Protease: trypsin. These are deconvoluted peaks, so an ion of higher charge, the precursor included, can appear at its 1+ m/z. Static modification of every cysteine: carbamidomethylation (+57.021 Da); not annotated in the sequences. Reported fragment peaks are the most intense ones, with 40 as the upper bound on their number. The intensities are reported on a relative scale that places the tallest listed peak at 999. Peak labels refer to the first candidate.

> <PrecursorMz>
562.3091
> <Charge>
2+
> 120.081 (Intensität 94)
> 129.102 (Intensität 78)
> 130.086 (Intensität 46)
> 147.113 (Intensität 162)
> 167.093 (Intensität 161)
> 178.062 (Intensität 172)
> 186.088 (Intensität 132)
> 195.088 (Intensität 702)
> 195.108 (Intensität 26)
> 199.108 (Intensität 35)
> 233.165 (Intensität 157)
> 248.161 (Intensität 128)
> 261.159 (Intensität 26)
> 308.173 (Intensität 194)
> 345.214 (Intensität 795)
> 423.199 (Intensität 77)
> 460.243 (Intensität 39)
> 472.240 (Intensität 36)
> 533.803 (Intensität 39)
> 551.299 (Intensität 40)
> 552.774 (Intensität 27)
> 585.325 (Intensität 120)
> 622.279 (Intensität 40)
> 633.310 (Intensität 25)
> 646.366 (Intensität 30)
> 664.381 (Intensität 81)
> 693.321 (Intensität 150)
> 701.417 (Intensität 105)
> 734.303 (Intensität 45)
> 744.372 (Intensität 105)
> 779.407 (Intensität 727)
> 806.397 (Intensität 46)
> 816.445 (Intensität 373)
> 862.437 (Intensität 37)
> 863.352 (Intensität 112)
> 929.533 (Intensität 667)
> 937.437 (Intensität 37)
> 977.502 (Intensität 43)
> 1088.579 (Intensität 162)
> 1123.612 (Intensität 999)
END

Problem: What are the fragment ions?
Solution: y1 +K 147.11, y2 +T 248.16, y3 +P 345.21, y4 +D 460.24, y6 +KL 701.42, y7 +D 816.45, y8 +L 929.53, y9++ +H 533.80, b2 +GH 195.09, b3 +L 308.17, b4 +D 423.20, b5 +K 551.30, b6 +L 664.38, b7 +D 779.41, b9 +PT 977.50, y1-H2O 129.10, y1-NH3 130.09, b6-H2O 646.37, a2 167.09, prec 1123.61, int(PT) 199.11, int(DKLD) 472.24

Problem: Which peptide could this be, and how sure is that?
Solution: GHLDKLDPTK, high, 99%

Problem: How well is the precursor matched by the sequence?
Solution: The calculated m/z equals 562.3089; accordingly, the error equals +0.3 ppm.

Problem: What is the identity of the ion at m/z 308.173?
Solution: The ion at m/z 308.173 is b3, corresponding to the first 3 residues (GHL), charge 1+.